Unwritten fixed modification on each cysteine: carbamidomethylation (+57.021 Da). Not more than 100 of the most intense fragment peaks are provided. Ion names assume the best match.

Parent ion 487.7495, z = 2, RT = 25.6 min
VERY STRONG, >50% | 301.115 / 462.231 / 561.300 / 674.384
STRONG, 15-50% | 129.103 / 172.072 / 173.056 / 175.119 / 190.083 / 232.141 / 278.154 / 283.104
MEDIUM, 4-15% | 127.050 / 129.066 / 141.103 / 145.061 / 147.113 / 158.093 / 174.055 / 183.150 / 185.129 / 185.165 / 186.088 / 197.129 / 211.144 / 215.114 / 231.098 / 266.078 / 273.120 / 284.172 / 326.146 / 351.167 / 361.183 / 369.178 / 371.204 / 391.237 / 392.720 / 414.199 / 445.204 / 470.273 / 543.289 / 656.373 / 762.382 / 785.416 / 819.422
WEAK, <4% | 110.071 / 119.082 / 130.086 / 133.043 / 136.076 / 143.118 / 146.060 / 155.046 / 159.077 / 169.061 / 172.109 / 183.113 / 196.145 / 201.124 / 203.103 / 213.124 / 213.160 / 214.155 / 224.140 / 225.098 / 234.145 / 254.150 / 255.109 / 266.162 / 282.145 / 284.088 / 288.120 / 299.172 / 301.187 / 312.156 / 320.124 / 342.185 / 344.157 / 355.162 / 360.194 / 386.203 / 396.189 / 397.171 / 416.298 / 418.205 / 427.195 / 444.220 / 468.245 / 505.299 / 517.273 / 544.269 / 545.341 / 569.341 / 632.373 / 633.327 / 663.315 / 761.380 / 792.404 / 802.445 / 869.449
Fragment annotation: 145.06 (a2), 155.05 (b2-H2O), 158.09 (y1-NH3), 173.06 (b2), 175.12 (y1), 183.11 (internal VT-H2O), 185.17 (internal LV-CO), 186.09 (internal GQ), 201.12 (internal VT), 203.10 (internal TE-CO), 213.16 (internal LV), 215.11 (y2-NH3), 231.10 (internal TE), 232.14 (y2), 273.12 (a3), 283.10 (b3-H2O), 284.09 (b3-NH3), 288.12 (internal TEG), 299.17 (internal GQL), 301.12 (b3), 344.16 (y3-NH3), 361.18 (y3), 386.20 (a4), 392.72 (y7-H2O++), 396.19 (b4-H2O), 397.17 (b4-NH3), 414.20 (b4), 444.22 (y4-H2O), 445.20 (y4-NH3), 462.23 (y4), 543.29 (y5-H2O), 544.27 (y5-NH3), 561.30 (y5), 656.37 (y6-H2O), 674.38 (y6), 785.42 (y7-NH3), 802.45 (y7)
Hits: {"DGQLVTEGR": "secure"}
Monoisotopic mass: 973.4829 Da | Share of listed intensity explained: 65% | Cleavages seen: 7 of 8 | Organism: Homo sapiens

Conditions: The sample was obtained from Homo sapiens. The sample: clinical group: histologically normal; time: adult; material: heart; extract: SDS-PAGE gel protein fractionation; method: gel fractionation, LTQ Orbitrap Elite; fraction: 02. The digest was prepared with trypsin. Spectra were acquired by HCD fragmentation.